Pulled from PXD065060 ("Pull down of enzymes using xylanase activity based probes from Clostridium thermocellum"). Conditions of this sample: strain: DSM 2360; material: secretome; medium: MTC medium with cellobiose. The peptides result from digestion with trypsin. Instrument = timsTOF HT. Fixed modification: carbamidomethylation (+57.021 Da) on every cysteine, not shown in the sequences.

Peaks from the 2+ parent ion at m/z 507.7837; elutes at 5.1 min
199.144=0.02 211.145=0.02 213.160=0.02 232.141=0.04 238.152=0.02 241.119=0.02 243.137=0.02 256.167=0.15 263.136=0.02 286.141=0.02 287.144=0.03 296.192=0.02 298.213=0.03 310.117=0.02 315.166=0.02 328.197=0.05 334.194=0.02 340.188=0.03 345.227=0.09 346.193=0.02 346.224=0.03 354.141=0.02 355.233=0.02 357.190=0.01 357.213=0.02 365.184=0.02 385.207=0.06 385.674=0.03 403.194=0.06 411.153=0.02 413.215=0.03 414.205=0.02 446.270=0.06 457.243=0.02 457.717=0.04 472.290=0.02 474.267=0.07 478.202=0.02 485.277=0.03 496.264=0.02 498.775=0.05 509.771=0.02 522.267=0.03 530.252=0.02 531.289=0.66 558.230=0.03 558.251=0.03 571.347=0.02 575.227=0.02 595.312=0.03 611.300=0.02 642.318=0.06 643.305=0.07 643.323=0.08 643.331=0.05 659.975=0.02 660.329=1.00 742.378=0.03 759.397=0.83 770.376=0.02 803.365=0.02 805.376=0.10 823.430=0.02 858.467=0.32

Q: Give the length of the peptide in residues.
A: It has 10 residues.

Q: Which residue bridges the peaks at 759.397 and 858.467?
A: The two peaks differ by 99.070; this matches valine (V), residue mass 99.068.

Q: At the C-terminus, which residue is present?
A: Residue: arginine (R).

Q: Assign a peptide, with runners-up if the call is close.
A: GVVVEGELGR
Posterior probability: 99%

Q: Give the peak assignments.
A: VV internal at 199.144 | y2 at 232.141 | b3-H2O at 238.152 | b3 at 256.167 | VEG internal at 286.141 | VVV internal at 298.213 | y3-NH3 at 328.197 | y3 at 345.227 | b4 at 355.233 | VVEG internal at 385.207 | y4-NH3 at 457.243 | y4 at 474.267 | p-H2O^2 at 498.775 | y5 at 531.289 | y6-H2O at 642.318 | y6-NH3 at 643.305 | y6 at 660.329 | y7-NH3 at 742.378 | y7 at 759.397 | y8 at 858.467

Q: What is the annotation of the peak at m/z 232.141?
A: The peak at m/z 232.141 comes from y2, that is, the last 2 residues (GR), charge 1+.

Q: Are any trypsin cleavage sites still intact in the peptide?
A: Missed cleavages: none.

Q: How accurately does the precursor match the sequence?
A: Against the calculated m/z of 507.7826, the error is +2.3 ppm.